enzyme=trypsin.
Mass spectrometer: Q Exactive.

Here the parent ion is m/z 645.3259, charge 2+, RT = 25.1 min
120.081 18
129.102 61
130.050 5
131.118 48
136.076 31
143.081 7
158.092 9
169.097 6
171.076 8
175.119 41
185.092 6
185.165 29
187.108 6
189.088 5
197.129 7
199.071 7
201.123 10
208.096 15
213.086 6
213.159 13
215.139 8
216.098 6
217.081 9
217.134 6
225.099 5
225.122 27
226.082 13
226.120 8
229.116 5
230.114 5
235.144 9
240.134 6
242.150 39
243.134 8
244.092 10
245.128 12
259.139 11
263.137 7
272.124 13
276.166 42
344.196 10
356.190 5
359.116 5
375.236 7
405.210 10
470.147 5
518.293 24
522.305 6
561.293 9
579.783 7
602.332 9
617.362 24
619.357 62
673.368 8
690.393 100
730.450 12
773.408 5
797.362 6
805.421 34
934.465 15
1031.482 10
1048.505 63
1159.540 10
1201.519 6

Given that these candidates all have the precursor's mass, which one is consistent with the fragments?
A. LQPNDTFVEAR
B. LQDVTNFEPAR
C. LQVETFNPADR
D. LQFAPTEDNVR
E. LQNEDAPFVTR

Candidate E.

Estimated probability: 0.99
Annotation: 120.081 [imm. F], 158.092 [y1-NH3], 169.097 [AP internal], 175.119 [y1], 201.123 [VT internal], 216.098 [NE-CO internal], 217.134 [PF-CO internal], 225.122 [b2-NH3], 226.082 [NE-H2O internal], 242.150 [b2], 244.092 [NE internal], 245.128 [PF internal], 259.139 [y2-NH3], 276.166 [y2], 344.196 [PFV internal], 356.190 [b3], 375.236 [y3], 522.305 [y4], 579.783 [y10-H2O++], 602.332 [y5-NH3], 619.357 [y5], 673.368 [y6-NH3], 690.393 [y6], 805.421 [y7], 934.465 [y8], 1031.482 [y9-NH3], 1048.505 [y9], 1159.540 [y10-NH3]